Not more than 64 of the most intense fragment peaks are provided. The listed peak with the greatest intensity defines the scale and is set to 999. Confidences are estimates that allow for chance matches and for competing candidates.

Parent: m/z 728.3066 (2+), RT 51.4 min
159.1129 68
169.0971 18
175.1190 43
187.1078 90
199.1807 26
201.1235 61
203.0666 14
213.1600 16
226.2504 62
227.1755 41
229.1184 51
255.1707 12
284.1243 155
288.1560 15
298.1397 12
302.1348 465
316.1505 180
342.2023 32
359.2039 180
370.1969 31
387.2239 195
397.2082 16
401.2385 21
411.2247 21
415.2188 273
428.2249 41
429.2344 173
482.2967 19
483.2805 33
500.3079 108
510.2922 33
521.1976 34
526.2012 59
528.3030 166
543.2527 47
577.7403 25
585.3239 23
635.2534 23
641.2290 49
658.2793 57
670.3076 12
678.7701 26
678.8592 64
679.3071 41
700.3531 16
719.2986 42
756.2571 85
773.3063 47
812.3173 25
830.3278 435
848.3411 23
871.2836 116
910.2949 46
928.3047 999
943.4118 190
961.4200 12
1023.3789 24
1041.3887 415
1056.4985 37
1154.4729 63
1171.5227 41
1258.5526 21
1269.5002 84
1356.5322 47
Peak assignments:
a2 159.1129
b2-18 169.0971
y1 175.1190
b2 187.1078
int(LL-28) 199.1807
int(DL-28) 201.1235
int(SD) 203.0666
int(LL) 227.1755
int(DL) 229.1184
b3-18 284.1243
int(SDL-18) 298.1397
b3 302.1348
int(SDL) 316.1505
int(DLL) 342.2023
y3 359.2039
a4 387.2239
b4-18 397.2082
b4 415.2188
y4-98 428.2249
int(SDLL) 429.2344
a5 500.3079
b5-18 510.2922
y9(2+) 521.1976
y4 526.2012
b5 528.3030
y5-98 543.2527
y10(2+) 577.7403
b6 585.3239
y11(2+) 635.2534
y5 641.2290
y6-98 658.2793
y12(2+) 678.7701
b7 700.3531
precursor-18(2+) 719.2986
y6 756.2571
y7-98 773.3063
y8-98 830.3278
y7 871.2836
y8-18 910.2949
y8 928.3047
y9-98 943.4118
y9-18 1023.3789
y9 1041.3887
y10-98 1056.4985
y10 1154.4729
y11-98 1171.5227
y12-98 1258.5526
y11 1269.5002
y12 1356.5322
Proposed peptide: VSDLLGDDDS(+79.97)PSR
Chance of being right: 0.98
Alternative assignments: -
Mods: phosphorylation on S10
Chemical formula: C55H91N16O28P
Precursor mass error: +4.1 ppm
Explained intensity: 93%
Precursor neutral mass: 1454.599 Da
Order not shown by the fragments: P11-S12

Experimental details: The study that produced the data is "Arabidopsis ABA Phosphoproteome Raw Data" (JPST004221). The biological source of the sample is Arabidopsis thaliana. The sample: strain: Col-0; genotype: wild type; material: shoot; treatment: abscisic acid (ABA); dose: 50 µM; time: 90 min; extract: phosphopeptide enrichment (HAMMOC). Proteolysis was carried out with trypsin. Spectra were recorded on Q Exactive using HCD fragmentation.